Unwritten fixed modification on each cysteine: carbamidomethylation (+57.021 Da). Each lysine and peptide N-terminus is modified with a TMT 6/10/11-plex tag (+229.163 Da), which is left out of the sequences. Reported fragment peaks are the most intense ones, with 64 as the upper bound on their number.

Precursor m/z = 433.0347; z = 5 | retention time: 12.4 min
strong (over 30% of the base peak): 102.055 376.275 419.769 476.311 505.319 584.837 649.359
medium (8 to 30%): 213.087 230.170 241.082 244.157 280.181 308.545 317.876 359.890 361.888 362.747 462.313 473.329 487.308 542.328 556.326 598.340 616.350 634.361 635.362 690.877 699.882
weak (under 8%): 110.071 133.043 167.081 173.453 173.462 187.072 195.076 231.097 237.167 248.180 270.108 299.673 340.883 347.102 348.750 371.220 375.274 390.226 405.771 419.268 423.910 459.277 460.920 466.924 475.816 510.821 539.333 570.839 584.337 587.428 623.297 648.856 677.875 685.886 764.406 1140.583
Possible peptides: {"KHNLCGETEEEK": "99%"}
Calculated mass: 2160.1454 Da
Precursor mass error: -3.8 ppm
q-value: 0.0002
Measured neutral mass: 2160.137 Da
Annotation: y1 at 376.28 | y2 at 505.32 | y3 at 634.36 | b1 at 587.43 | b2(2+) at 362.75 | b3(2+) at 419.77 | b3(3+) at 280.18 | b4(2+) at 476.31 | b4(3+) at 317.88 | b5(2+) at 556.33 | b5(3+) at 371.22 | b6(2+) at 584.84 | b6(3+) at 390.23 | b7(2+) at 649.36 | b8(2+) at 699.88 | b8(3+) at 466.92 | b9(2+) at 764.41 | y2-H2O at 487.31 | y2-H2O(2+) at 244.16 | y3-H2O at 616.35 | b8-H2O(2+) at 690.88 | internal GE at 187.07 | internal ET-H2O at 213.09 | internal ET at 231.10 | internal CGE at 347.10 | imm(E) at 102.06 | imm(H) at 110.07 | imm(C(cam)) at 133.04 | cleaved tag at 230.17

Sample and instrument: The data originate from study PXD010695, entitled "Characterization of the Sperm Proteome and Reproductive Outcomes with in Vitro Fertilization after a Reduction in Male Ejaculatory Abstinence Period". Sample from Homo sapiens. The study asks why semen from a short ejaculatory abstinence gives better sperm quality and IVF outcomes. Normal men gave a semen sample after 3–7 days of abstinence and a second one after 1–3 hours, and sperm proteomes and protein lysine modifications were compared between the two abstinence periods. Sample conditions: material: sperm from semen; clinical group: normal. Protease used: trypsin. MS/MS on Orbitrap Fusion, fragmentation by HCD.